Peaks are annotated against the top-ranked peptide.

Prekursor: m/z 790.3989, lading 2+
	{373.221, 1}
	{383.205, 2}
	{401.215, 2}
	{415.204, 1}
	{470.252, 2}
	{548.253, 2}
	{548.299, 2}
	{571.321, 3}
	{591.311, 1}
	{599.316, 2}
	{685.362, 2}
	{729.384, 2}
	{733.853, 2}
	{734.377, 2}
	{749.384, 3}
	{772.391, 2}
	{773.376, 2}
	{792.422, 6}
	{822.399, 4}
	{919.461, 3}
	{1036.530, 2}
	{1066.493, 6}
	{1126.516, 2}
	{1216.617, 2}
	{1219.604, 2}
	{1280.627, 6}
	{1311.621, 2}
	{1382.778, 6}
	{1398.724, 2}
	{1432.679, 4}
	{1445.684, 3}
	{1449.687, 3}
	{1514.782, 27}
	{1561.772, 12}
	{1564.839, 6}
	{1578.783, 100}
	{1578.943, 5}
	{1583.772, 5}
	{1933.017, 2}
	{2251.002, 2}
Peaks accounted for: 373.221 is a3+ | 383.205 is b3-H2O+ | 401.215 is b3+ | 548.299 is y5+ | 685.362 is y6+ | 733.853 is y12++ | 772.391 is y7+ | 919.461 is y8+ | 1066.493 is y9+ | 1280.627 is y11+ | 1449.687 is y12-NH3+
Proposed peptide: IWTLM(ox)FSHNISSK (probable)
PTMs: oxidation on M5; Precursor error: -2.0 ppm; Intensity explained: 13%; Stretches of unproven order: N9-K13

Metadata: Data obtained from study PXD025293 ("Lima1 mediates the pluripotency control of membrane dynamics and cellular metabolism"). The biological material was derived from Mus musculus. Peptides were produced with trypsin as the protease. The instrument used was timsTOF Pro. Where isotope peaks gave a fragment's charge, it was converted to its singly charged m/z.